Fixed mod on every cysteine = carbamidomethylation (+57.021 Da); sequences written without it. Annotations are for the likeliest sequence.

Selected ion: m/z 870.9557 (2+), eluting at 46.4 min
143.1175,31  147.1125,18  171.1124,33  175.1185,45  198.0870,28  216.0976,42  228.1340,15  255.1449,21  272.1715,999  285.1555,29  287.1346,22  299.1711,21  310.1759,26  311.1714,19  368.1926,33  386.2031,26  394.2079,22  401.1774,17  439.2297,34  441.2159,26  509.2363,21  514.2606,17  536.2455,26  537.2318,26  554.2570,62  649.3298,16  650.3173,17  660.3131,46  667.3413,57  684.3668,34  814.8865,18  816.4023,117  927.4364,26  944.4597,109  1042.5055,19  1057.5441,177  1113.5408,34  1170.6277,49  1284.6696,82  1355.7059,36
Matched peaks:
m/z 143.1175: a(2)
m/z 171.1124: b(2)
m/z 175.1185: y(1)
m/z 198.0870: internal NT-H2O
m/z 216.0976: internal NT
m/z 228.1340: internal LN
m/z 255.1449: y(2)-NH3
m/z 272.1715: y(2)
m/z 285.1555: b(3)
m/z 287.1346: internal NTA
m/z 299.1711: internal ANI
m/z 368.1926: b(4)-H2O
m/z 386.2031: b(4)
m/z 401.1774: internal NTAN
m/z 439.2297: b(5)-H2O
m/z 554.2570: b(6)-NH3
m/z 660.3131: y(5)
m/z 667.3413: b(7)-NH3
m/z 684.3668: b(7)
m/z 816.4023: y(7)
m/z 927.4364: y(8)-NH3
m/z 944.4597: y(8)
m/z 1057.5441: y(9)
m/z 1170.6277: y(10)
m/z 1284.6696: y(11)
m/z 1355.7059: y(12)
Call: GLNTANIIQGVCLDPR
Certainty: secure
Mods: only the fixed ones; Molecular formula: C73H125N23O24S; Calculated mass: 1739.8989 Da; Error: -1.2 ppm; Intensity explained: 88%; Precursor neutral mass: 1739.897 Da; Order not shown by the fragments: G1-L2, G10-V11, C12-D14

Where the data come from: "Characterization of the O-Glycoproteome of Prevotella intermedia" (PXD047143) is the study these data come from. Species of origin: Prevotella intermedia ATCC 25611 = DSM 20706. Protein digestion was performed with trypsin. Run on Orbitrap Fusion Lumos.